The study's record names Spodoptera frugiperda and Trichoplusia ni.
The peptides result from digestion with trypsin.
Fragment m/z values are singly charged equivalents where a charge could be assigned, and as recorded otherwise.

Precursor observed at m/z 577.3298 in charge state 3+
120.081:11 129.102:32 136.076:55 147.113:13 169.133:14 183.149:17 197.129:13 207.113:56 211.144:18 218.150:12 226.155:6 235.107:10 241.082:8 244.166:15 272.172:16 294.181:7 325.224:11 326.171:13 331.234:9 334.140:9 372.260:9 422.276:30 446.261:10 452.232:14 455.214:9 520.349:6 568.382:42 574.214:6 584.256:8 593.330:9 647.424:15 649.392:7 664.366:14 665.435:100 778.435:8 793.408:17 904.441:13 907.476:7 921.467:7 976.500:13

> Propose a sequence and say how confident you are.
LPLPVEEESAPPVKPK (almost certain)

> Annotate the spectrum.
129.10: y1-18, 147.11: y1, 183.15: a2, 211.14: b2, 226.16: y2-18, 244.17: y2, 294.18: internal PPV, 325.22: internal PVK, 326.17: internal PVE, 372.26: y3, 422.28: internal PPVK, 455.21: internal PVEE, 520.35: b5, 568.38: y5, 584.26: internal PVEEE, 649.39: b6, 665.44: y6, 778.44: b7, 907.48: b8, 976.50: b9-18